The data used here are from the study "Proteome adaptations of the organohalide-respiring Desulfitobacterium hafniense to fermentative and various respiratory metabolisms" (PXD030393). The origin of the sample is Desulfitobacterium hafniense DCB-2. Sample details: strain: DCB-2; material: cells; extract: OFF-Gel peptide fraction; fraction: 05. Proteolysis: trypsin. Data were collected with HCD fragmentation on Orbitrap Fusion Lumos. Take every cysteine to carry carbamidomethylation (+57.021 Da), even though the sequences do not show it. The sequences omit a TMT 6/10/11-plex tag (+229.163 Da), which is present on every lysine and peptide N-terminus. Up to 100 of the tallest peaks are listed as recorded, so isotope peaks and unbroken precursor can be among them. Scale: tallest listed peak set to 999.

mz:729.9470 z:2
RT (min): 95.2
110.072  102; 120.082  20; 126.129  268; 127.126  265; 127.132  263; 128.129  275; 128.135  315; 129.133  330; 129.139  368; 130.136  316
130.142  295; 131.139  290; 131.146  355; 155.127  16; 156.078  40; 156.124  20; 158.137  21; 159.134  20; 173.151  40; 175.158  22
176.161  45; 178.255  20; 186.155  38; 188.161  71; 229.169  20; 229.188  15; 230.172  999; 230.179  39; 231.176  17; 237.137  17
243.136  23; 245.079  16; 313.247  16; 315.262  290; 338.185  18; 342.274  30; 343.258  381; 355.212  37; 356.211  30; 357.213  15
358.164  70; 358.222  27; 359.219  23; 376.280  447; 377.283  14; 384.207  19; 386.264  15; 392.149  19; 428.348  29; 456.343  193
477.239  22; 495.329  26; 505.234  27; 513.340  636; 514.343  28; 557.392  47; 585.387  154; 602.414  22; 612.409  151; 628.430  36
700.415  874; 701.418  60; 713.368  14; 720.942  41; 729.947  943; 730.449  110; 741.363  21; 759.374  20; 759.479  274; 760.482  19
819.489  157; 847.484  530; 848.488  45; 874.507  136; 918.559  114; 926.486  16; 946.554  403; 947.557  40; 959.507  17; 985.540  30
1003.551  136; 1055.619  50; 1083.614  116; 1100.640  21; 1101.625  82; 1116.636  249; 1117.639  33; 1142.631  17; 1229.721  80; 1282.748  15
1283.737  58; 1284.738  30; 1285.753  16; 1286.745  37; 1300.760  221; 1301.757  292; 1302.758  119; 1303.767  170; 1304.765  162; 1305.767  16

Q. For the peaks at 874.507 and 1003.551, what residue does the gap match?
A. Gap of 129.044 observed, consistent with residue mass 129.043 for glutamate (E).

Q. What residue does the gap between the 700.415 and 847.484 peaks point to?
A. Observed 147.069, residue mass 147.068, matched to phenylalanine (F).

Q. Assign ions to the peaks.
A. 230.17 tag ion | 729.95 parent++ | 700.42 b4 | 513.34 y2 | 847.48 b5 | 376.28 y1 | 946.55 b6 | 343.26 b1 | 129.14 reporter ion | 131.15 reporter ion | 129.13 reporter ion | 130.14 reporter ion | 128.14 reporter ion | 130.14 reporter ion | 131.14 reporter ion | 315.26 a1 | 128.13 reporter ion | 759.48 y4 | 126.13 reporter ion | 127.13 reporter ion | 127.13 reporter ion | 1116.64 y7 | 456.34 b2 | 819.49 a5 | 585.39 b3 | 612.41 y3 | 874.51 y5 | 1003.55 y6 | 1083.61 b7 | 918.56 a6 | 730.45 parent++ M+1 | 110.07 imm(H) | 358.16 internal-LED | 701.42 b4 M+1 | 1055.62 a7 | 557.39 a3 | 848.49 b5 M+1 | 720.94 parent-H2O++ | 947.56 b6 M+1 | 1117.64 y7 M+1 | 985.54 y6-H2O | 428.35 a2 | 514.34 y2 M+1 | 505.23 internal-LEDF | 495.33 y2-H2O | 243.14 internal-LE | 120.08 imm(F) | 384.21 internal-FVH | 760.48 y4 M+1 | 392.15 internal-EDF | 231.18 tag ion M+1 | 237.14 internal-VH | 245.08 internal-ED | 377.28 y1 M+1

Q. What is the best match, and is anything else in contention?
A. ILEDFVHK (99%)

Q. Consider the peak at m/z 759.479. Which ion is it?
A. m/z 759.479 is identified as y4, representing the last 4 residues (FVHK), charge 1+.